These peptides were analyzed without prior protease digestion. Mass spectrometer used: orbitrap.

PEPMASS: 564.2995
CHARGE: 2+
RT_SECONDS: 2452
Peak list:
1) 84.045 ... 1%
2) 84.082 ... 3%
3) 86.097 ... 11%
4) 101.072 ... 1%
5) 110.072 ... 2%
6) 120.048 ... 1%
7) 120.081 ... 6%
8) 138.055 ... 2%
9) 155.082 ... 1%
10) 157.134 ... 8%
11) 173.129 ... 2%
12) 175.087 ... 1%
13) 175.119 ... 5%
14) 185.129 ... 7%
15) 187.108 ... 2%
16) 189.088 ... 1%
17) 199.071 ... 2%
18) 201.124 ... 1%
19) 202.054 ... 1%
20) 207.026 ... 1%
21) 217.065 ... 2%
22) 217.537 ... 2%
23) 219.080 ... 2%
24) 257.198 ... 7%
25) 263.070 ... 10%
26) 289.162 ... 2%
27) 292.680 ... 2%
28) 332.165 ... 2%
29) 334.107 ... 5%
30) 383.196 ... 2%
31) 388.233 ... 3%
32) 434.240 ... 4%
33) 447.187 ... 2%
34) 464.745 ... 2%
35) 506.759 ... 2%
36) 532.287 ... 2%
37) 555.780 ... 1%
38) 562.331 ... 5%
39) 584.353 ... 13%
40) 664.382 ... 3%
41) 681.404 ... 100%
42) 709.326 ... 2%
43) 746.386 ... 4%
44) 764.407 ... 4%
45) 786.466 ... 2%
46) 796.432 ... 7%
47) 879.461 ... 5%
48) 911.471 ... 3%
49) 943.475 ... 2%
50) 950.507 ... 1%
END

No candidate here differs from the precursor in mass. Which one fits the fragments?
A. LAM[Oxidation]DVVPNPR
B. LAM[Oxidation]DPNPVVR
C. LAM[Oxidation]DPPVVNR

C; LAM[Oxidation]DPPVVNR. The matched b and y ions number 7 for A, 9 for B and 11 for C.

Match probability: 99%
Peaks accounted for:
m/z 86.097: imm L/I
m/z 157.134: a2
m/z 175.119: y1
m/z 185.129: b2
m/z 219.080: internal-AM[Oxidation]
m/z 263.070: internal-M[Oxidation]D
m/z 289.162: y2
m/z 292.680: y5++
m/z 332.165: b3
m/z 334.107: internal-AM[Oxidation]D
m/z 383.196: b4-CH4SO
m/z 388.233: y3
m/z 447.187: b4
m/z 555.780: p-NH3++
m/z 584.353: y5
m/z 664.382: y6-NH3
m/z 681.404: y6
m/z 796.432: y7
m/z 943.475: y8
m/z 950.507: y9-CH4SO